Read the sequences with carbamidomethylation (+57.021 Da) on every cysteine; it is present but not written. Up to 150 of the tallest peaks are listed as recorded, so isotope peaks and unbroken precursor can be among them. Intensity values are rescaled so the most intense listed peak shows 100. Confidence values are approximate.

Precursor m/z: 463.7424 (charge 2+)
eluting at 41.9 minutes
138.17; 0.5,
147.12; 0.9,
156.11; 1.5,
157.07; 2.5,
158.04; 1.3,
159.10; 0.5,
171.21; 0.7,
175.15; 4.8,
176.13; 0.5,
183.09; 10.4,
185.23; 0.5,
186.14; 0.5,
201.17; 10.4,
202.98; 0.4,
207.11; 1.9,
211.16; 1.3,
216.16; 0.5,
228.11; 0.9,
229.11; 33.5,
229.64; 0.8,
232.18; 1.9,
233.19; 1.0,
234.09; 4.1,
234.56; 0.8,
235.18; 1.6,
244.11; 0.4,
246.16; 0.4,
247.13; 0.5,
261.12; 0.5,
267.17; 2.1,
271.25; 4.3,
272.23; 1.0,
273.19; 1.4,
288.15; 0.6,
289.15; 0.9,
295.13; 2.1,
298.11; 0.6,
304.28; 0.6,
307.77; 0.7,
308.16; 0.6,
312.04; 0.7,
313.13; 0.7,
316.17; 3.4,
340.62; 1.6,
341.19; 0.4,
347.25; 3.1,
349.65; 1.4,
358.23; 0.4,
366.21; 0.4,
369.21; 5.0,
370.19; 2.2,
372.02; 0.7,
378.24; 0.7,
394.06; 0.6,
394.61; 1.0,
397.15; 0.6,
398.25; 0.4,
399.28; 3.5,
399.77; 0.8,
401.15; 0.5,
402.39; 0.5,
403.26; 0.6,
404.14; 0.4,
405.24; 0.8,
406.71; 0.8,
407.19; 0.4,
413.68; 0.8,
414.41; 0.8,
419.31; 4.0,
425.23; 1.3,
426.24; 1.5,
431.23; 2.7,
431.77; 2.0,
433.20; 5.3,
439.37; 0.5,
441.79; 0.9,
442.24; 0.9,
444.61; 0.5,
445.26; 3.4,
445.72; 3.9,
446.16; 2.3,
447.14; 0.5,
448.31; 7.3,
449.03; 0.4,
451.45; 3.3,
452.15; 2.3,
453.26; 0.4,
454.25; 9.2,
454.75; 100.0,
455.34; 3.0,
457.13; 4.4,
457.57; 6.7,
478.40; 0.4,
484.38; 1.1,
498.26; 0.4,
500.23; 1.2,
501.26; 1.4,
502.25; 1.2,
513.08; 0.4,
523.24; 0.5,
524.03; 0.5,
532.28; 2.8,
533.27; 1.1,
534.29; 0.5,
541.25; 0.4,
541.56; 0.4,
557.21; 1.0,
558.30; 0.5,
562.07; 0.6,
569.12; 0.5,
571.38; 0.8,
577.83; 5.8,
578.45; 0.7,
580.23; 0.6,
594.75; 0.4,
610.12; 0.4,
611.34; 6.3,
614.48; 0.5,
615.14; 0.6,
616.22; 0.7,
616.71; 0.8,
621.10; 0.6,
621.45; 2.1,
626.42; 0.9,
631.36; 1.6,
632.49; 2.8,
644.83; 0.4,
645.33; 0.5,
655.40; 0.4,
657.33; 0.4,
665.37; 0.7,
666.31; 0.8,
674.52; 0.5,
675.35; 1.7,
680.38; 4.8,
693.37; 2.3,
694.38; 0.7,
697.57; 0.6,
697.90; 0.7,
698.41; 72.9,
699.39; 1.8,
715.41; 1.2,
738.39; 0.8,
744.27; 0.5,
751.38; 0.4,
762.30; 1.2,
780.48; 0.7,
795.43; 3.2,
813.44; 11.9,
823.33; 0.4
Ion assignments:
* 234.09 = y2 +SK
* 347.25 = y3 +L
* 448.31 = y4 +T
* 611.34 = y5 +Y
* 698.41 = y6 +S
* 813.44 = y7 +D
* 229.11 = b2 +LD
* 316.17 = b3 +S
* 693.37 = b6 +YTL
* 431.23 = y4-NH3
* 680.38 = y6-H2O
* 795.43 = y7-H2O
* 201.17 = a2
* 454.75 = precursor-H2O++
* 694.38 = b6 M+1
* 699.39 = y6 M+1
Top hit: LDSYTLSK
Confidence: 99%
Modified residues: none; Calculated mass: 925.4757 Da; Bonds covered: 6 of 7; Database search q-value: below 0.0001; Species: Prymnesium parvum; Measured neutral mass: 925.470 Da

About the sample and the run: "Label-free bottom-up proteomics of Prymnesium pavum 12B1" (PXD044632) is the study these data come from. The sample originates from Prymnesium parvum. Recorded for this sample: strain: 12B1; material: lyophilized cell pellet; extract: tryptic peptides (urea/SDS lysate). Digestion protease: trypsin. These are CID spectra acquired on Orbitrap Fusion. Fragment masses are of low resolution, good to about 0.5 m/z.